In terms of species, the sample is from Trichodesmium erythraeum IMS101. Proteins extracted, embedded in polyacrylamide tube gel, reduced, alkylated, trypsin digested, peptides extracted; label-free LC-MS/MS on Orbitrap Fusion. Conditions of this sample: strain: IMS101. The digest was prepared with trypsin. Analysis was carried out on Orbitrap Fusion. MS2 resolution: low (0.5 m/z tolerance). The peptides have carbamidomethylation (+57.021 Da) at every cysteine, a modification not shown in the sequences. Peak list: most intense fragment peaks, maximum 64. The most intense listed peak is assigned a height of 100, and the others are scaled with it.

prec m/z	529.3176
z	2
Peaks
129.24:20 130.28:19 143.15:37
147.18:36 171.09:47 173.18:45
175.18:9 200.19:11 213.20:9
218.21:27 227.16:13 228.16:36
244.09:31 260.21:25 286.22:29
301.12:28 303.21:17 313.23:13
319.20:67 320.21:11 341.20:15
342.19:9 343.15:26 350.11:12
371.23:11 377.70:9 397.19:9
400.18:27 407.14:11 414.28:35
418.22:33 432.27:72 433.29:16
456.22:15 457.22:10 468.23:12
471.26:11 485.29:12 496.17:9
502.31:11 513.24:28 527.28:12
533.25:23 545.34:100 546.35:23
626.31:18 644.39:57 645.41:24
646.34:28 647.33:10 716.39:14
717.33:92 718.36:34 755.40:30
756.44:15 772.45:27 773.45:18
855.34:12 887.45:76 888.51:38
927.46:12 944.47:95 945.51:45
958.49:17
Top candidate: LGDQVILTAK - confident
PTMs: none | Error: +2.6 ppm | Cleavages seen: 9 of 9 | Organism: Trichodesmium erythraeum | Neutral mass: 1056.621 Da | Residues the ladder does not order: none
Interpreted peaks: 147.18 y1; 218.21 y2; 319.20 y3; 432.27 y4; 545.34 y5; 644.39 y6; 772.45 y7; 887.45 y8; 944.47 y9; 171.09 b2; 286.22 b3; 414.28 b4; 513.24 b5; 626.31 b6; 200.19 y2-H2O; 927.46 y9-NH3; 397.19 b4-NH3; 496.17 b5-NH3; 143.15 a2; 485.29 a5; 433.29 y4 isotope; 546.35 y5 isotope; 645.41 y6 isotope; 888.51 y8 isotope; 945.51 y9 isotope